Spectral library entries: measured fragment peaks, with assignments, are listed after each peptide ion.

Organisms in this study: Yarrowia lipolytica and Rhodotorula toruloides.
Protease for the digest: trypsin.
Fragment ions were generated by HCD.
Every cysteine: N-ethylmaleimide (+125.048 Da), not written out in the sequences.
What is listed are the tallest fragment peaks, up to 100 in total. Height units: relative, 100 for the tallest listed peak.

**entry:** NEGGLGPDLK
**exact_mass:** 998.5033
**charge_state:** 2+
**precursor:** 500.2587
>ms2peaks
#1 129.101 [2] [y1-H2O]
#2 130.085 [2] [y1-NH3]
#3 143.117 [1]
#4 147.112 [5] [y1]
#5 157.060 [2]
#6 171.075 [3]
#7 181.060 [4]
#8 185.055 [4]
#9 198.086 [3]
#10 199.070 [9]
#11 216.097 [33] [a2]
#12 226.081 [17] [b2-H2O]
#13 227.065 [2] [b2-NH3]
#14 242.185 [2] [y2-H2O]
#15 244.092 [26] [b2]
#16 254.076 [1]
#17 260.196 [15] [y2]
#18 270.107 [5] [internal-GPD]
#19 284.087 [2] [b3-NH3]
#20 301.114 [4] [b3]
#21 311.170 [3]
#22 339.166 [2]
#23 341.108 [3] [b4-NH3]
#24 355.196 [2]
#25 358.135 [6] [b4]
#26 367.160 [4]
#27 383.192 [3] [internal-LGPD]
#28 396.187 [1]
#29 409.171 [1]
#30 426.198 [2]
#31 437.167 [1]
#32 443.226 [3] [a5]
#33 448.228 [7]
#34 453.218 [1]
#35 454.192 [1] [b5-NH3]
#36 454.266 [1] [y4-H2O]
#37 471.219 [2] [b5]
#38 472.276 [9] [y4]
#39 474.227 [1]
#40 479.224 [2]
#41 482.247 [7]
#42 482.741 [1]
#43 483.231 [10]
#44 491.252 [3] [precursor-H2O 2+]
#45 491.745 [5] [precursor-NH3 2+]
#46 497.235 [4]
#47 511.287 [3] [y5-H2O]
#48 529.297 [41] [y5]
#49 582.323 [2]
#50 592.308 [2]
#51 610.318 [2]
#52 636.263 [2]
#53 642.381 [9] [y6]
#54 699.402 [16] [y7]
#55 706.266 [2]
#56 738.417 [1] [y8-H2O]
#57 756.424 [100] [y8]
#58 867.453 [3] [y9-H2O]
#59 877.440 [2]
#60 885.466 [5] [y9]
#61 895.450 [26]
Confidence in the match: 99%

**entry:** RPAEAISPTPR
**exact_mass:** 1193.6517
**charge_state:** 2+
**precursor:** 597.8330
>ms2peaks
#1 112.087 [6] [imm. R-NH3]
#2 112.890 [5]
#3 125.550 [5]
#4 129.102 [8]
#5 157.071 [6]
#6 157.108 [22] [y1-H2O]
#7 157.205 [6]
#8 175.118 [17] [y1]
#9 178.315 [19]
#10 197.128 [6]
#11 255.145 [24] [y2-NH3]
#12 272.170 [9] [y2]
#13 296.197 [7]
#14 425.453 [9]
#15 454.244 [8] [b4]
#16 504.797 [11]
#17 531.758 [9]
#18 568.308 [37]
#19 575.321 [8]
#20 575.819 [52]
#21 588.307 [25]
#22 588.826 [100] [precursor-H2O 2+]
#23 589.320 [98] [precursor-NH3 2+]
#24 642.342 [9]
#25 677.324 [11]
#26 725.390 [11] [b7]
#27 923.492 [35] [b9]
#28 941.481 [8]
#29 1038.554 [48] [y10]
#30 1135.604 [9]
Confidence in the match: 99%